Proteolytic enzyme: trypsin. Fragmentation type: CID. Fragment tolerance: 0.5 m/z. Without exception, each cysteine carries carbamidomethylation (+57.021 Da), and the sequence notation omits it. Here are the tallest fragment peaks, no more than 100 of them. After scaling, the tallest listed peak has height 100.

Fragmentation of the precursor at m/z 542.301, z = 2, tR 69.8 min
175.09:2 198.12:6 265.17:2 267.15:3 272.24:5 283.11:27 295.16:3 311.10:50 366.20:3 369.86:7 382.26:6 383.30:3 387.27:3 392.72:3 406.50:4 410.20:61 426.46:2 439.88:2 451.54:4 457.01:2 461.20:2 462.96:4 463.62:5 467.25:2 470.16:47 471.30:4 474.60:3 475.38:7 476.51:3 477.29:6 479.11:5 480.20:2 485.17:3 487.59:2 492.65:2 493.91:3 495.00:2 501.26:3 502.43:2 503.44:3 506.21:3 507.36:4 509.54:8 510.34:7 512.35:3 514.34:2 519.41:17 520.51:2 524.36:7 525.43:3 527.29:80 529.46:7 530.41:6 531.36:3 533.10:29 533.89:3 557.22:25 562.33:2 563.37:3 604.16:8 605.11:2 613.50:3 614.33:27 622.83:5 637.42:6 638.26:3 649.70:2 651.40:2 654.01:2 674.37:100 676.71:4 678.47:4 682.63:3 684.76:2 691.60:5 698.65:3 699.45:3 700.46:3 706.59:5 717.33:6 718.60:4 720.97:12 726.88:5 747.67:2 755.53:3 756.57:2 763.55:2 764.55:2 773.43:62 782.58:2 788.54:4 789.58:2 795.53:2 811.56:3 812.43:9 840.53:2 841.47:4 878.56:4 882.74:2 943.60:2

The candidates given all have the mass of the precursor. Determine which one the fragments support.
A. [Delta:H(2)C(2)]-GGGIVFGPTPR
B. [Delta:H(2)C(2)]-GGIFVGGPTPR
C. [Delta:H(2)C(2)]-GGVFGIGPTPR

Answer: A
b and y ions with a match: 15 for A, 9 for B and 10 for C.

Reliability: very likely
Annotated peaks: y1 = 175.09 | b3 = 198.12 | y2 = 272.24 | a4 = 283.11 | b4 = 311.10 | b5 = 410.20 | y4 = 470.16 | y4 13C = 471.30 | y5 = 527.29 | precursor-H2O²⁺ = 533.10 | b6 = 557.22 | b7 = 614.33 | y6 = 674.37 | y7 = 773.43 | b9 = 812.43 | y9 = 943.60